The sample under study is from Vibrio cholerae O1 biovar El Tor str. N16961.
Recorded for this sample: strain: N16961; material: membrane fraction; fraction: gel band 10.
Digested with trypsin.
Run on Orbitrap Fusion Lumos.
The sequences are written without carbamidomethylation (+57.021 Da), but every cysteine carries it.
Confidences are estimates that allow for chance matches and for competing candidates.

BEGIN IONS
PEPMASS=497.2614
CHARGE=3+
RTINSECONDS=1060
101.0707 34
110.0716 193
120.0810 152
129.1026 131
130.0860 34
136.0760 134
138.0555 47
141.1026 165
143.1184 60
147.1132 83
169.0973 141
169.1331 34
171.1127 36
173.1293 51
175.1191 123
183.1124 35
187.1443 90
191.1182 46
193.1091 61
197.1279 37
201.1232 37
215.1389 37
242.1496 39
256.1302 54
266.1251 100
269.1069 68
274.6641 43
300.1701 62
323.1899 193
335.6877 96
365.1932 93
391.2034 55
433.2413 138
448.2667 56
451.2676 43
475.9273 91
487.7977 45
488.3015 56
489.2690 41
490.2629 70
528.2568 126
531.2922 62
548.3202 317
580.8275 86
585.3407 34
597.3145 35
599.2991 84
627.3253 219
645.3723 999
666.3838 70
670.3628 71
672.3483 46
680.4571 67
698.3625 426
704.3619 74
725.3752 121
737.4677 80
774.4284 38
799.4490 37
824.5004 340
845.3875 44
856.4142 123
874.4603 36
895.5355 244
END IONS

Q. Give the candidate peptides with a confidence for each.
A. AGHVYVAM(ox)PPLYR - 90%

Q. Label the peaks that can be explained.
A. y1 at 175.12, y3 at 451.27, y4 at 548.32, y4 2+ at 274.66, y5 at 645.37, y5 2+ at 323.19, b3 at 266.13, b4 at 365.19, b5 at 528.26, b6 at 627.33, b7 at 698.36, y4-NH3 at 531.29, y7-CH4SO at 799.45, a2 at 101.07, a7 at 670.36, precursor-CH4SO 3+ at 475.93, internal VA-CO at 143.12, internal VA at 171.11, H immonium at 110.07, Y immonium at 136.08

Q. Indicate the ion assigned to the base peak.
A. You are looking at y5 at m/z 645.3723, which corresponds to the last 5 residues (PPLYR), charge 1+.

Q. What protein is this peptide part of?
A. DNA topoisomerase 4 subunit B (parE, Q9KPD9), residues 516 to 528.

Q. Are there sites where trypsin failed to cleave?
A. Missed cleavages: none.